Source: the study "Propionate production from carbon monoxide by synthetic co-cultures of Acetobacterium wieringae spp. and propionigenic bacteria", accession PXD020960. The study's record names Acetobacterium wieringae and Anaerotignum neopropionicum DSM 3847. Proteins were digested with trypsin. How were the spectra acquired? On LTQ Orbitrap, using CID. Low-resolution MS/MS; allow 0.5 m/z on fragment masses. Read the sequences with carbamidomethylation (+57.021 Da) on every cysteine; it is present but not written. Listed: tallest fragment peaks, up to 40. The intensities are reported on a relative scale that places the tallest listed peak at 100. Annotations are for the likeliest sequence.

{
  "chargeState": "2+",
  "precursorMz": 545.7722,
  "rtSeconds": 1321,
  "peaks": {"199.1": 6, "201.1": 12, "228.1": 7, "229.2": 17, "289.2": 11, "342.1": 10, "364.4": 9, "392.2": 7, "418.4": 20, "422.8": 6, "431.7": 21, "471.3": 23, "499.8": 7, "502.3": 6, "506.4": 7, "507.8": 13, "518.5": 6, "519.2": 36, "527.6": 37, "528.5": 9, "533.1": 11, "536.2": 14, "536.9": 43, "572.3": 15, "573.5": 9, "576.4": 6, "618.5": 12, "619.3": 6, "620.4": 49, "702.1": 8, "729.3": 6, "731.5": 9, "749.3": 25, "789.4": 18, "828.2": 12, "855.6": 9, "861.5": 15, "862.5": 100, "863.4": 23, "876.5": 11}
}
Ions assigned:
- 862.5: y(7)
- 620.4: y(5)
- 536.9: prec-H2O^2
- 519.2: y(4)
- 749.3: y(6)
- 471.3: b(4)
- 863.4: y(7)+i
- 431.7: y(7)^2
- 229.2: b(2)
- 572.3: b(5)
- 201.1: a(2)
- 289.2: y(2)
- 502.3: y(4)-NH3
- 422.8: y(7)-H2O^2
Possible peptides:
  DILETTENR (prob. 99%)
Modifications: none
Elemental formula: C44H75N13O19
Error: -0.3 ppm
Intensity explained: 58%
Cleavages seen: 5 of 8
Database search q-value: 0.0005
Order taken from the database: D1-I2, T6-E7, N8-R9